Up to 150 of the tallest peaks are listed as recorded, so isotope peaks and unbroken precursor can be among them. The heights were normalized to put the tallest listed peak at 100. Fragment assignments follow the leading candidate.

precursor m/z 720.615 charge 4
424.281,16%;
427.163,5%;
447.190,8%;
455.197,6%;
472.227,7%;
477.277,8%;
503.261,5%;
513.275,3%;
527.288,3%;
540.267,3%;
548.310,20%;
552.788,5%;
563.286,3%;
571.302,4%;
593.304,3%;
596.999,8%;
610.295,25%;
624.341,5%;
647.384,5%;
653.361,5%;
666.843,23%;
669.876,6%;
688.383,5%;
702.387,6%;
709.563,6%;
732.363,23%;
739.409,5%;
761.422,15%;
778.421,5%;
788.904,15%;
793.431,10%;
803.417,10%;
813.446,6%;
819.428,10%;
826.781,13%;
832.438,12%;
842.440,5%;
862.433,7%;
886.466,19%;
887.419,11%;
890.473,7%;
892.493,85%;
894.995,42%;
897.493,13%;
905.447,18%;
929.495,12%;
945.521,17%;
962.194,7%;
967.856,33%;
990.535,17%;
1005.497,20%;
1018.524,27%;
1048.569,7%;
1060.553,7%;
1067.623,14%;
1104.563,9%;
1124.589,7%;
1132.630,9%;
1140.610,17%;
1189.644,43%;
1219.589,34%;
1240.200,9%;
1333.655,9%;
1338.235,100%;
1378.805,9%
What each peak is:
  477.28 y4
  548.31 y5
  647.38 y6
  761.42 y7
  890.47 y8
  1005.50 y9
  503.26 y9++
  1104.56 y10
  552.79 y10++
  1219.59 y11
  610.30 y11++
  666.84 y12++
  732.36 y13++
  788.90 y14++
  862.43 y15++
  803.42 y21+++
  472.23 b4
  513.28 b9++
  1018.52 y18-H2O++
Assignment: WGLDPKEKAMFLMIDVDENVAKSSR [99%]
Chemical formula: C127H203N33O39S2 | Calculated mass: 2878.4357 Da | Intensity explained: 29% | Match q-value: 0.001

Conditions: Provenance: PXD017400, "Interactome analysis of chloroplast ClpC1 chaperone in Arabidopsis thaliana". The sample under study is from Arabidopsis thaliana. Sample details: material: rosette leaf, StrepTactin affinity eluate. Enzyme: trypsin. Acquisition instrument: Q Exactive.